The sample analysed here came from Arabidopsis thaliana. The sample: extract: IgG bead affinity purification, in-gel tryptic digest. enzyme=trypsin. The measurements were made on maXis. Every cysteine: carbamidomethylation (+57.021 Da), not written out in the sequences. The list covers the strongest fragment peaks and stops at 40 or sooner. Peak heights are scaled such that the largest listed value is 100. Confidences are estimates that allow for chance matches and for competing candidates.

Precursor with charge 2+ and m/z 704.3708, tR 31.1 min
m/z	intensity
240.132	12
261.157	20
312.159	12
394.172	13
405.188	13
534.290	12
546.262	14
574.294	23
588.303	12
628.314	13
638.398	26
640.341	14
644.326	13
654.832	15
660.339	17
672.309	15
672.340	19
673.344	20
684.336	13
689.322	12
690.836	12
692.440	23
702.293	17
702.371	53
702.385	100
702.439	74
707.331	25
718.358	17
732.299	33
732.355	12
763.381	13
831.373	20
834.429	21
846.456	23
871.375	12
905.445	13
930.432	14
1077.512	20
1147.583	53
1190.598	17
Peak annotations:
- y6, 718.36
- y7, 846.46
- y10, 1147.58
- y10^2, 574.29
- b2, 261.16
- b9, 1077.51
- b10, 1190.60
- b6-17, 673.34
Candidates:
1. FLTAEKEEEIAK - 75%
Measured neutral mass: 1406.727 Da